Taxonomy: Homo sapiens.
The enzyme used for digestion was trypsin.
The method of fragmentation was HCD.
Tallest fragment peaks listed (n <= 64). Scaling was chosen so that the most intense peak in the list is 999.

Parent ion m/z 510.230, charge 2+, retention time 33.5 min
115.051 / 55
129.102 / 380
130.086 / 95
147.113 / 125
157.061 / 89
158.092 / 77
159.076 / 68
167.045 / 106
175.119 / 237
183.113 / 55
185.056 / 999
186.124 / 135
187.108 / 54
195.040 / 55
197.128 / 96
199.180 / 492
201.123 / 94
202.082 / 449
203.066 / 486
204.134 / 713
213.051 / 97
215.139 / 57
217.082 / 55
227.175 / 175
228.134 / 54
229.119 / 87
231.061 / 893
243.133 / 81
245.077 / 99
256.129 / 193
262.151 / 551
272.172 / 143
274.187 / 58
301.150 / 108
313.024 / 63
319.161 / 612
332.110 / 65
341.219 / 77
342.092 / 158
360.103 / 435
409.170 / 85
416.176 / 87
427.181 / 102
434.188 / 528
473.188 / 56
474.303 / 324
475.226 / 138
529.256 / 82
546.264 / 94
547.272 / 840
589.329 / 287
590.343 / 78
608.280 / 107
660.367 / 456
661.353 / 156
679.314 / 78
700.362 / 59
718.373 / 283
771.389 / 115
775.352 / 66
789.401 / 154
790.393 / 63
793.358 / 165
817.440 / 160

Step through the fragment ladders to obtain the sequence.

Neutral mass 1018.445 Da (precursor m/z 510.230, 2+).

Starting from water plus a proton (19.018), the y series reads from the C-terminus:
y1 147.113: +128.095 = K
y2 204.134: +57.021 = G
y3 319.161: +115.027 = D
y4 434.188: +115.027 = D
y5 547.272: +113.084 = L/I
y7 789.401: +242.129 = possibly E + L/I, or K + N
Beyond the last y ion, up to the whole peptide (MH+): 230.05 = a mass that would fit D + D

The b-ion series, read from the N-terminus, with a start of 1.007 (one proton):
b2 231.061: +230.054 = a mass that would fit D + D
b3 360.103: +129.042 = a mass that would fit E
b4 473.188: +113.085 = L/I

That gives [230.054][129.042]LLDDGK; these steps do not settle the rest. L = Leu or Ile.

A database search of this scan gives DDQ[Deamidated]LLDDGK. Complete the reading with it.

- DD: calculated 230.054, observed 230.054
- Q[Deamidated]: calculated 129.043, observed 129.042
The peptide's calculated mass is 1018.445 Da.

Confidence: 0.99
Fragment ions: {"y_1": 147.11, "y_2": 204.13, "y_3": 319.16, "y_4": 434.19, "y_5": 547.27, "y_7": 789.40, "b_2": 231.06, "b_3": 360.10, "b_4": 473.19, "y_1-H2O": 129.10, "y_1-NH3": 130.09, "y_2-H2O": 186.12, "y_2-NH3": 187.11, "y_3-H2O": 301.15, "y_4-H2O": 416.18, "y_7-H2O": 771.39, "b_2-H2O": 213.05, "b_3-H2O": 342.09, "a_2": 203.07, "a_3": 332.11, "int(LL-CO)": 199.18, "int(LD-CO)": 201.12, "int(Q[Deamidated]L-CO)": 215.14, "int(DQ[Deamidated]-CO)": 217.08, "int(LL)": 227.18, "int(LD)": 229.12, "int(Q[Deamidated]L)": 243.13, "int(DQ[Deamidated])": 245.08}